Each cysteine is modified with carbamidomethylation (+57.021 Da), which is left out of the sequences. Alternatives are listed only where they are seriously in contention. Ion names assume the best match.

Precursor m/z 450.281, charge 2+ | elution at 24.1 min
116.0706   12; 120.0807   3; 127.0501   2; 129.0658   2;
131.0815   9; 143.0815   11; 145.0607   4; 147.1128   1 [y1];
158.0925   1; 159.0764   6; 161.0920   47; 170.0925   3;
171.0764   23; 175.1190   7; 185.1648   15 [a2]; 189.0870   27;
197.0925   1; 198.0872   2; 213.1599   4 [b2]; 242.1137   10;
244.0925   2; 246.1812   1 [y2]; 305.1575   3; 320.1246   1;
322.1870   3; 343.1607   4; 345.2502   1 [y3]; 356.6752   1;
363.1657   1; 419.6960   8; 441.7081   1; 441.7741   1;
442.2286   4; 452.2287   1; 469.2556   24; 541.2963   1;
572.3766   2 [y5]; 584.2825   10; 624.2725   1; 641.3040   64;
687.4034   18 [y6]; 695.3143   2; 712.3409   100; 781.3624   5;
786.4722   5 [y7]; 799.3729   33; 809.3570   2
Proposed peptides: {"LVDVQVVK": "high, 90%"}
Backbone bonds with an ion: 6 of 7
Precursor neutral mass: 898.547 Da
Further peaks fit a co-eluting peptide: TSAGDFFR, charge 2, m/z 450.71; its peaks: y1 175.1190, b2 189.0870, y2 322.1870, y3 469.2556, y4 584.2825, y5 641.3040, y6 712.3409, y7 799.3729

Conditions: Taxonomy: Scophthalmus maximus. The sample: material: liver lipid droplets; time: 48 hours post-injection; treatment: PBS injection (control). Proteins were cut into peptides with trypsin. Instrument: Q Exactive HF (fragmentation by HCD).